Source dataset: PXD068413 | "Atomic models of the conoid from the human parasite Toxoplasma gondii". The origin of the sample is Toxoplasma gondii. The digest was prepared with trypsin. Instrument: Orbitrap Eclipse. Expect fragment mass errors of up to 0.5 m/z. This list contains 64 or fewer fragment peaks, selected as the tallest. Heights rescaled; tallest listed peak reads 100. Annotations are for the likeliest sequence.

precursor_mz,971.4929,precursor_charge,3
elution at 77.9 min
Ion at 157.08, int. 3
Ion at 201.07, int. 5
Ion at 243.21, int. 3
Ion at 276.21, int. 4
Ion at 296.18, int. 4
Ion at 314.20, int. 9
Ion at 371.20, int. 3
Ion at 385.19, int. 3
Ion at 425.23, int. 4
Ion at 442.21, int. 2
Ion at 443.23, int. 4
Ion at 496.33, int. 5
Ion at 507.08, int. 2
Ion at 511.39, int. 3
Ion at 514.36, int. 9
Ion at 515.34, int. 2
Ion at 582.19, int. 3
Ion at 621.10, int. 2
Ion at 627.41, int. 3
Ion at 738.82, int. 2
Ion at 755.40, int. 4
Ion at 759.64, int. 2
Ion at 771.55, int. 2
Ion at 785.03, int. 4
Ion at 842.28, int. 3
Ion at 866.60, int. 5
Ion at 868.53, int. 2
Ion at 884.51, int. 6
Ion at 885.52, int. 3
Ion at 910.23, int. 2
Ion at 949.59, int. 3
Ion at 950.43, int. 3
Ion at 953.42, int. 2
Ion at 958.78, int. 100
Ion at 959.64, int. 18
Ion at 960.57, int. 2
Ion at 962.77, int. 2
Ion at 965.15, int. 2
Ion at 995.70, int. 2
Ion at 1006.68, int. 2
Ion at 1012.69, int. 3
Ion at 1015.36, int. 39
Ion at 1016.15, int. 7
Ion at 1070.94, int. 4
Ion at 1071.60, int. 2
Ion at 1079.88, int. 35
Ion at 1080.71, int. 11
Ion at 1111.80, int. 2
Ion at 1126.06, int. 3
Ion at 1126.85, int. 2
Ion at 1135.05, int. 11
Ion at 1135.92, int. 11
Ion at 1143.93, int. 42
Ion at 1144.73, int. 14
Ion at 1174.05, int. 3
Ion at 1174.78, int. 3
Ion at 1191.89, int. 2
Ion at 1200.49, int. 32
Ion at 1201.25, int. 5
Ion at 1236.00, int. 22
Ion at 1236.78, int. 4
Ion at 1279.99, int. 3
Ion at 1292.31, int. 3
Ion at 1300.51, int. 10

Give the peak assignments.
276.21	y2+
1012.69	y8+
785.03	y13++
958.78	y16++
1015.36	y17++
1079.88	y18++
1143.93	y19++
1200.49	y20++
1236.00	y21++
1300.51	y22++
201.07	b2+
314.20	b3+
443.23	b4+
514.36	b5+
627.41	b6+
755.40	b7+
884.51	b8+
1126.06	b20++
296.18	b3-H2O+
425.23	b4-H2O+
496.33	b5-H2O+
1135.05	y19-NH3++ or y19-H2O++
515.34	b5+ iso1
885.52	b8+ iso1

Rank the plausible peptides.
#1 EALEALQEIPSYQTVEVPRPQEETR | 99%

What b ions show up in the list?
b2, b3, b4, b5, b6, b7, b8 and b20.

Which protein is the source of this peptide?
Uncharacterized protein (TGME49_263810, S8GDA9), residues 50 to 74.

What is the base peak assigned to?
m/z 958.78 represents y16++, namely the last 16 residues (PSYQTVEVPRPQEETR), charge 2+.

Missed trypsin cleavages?
Missed sites: 0.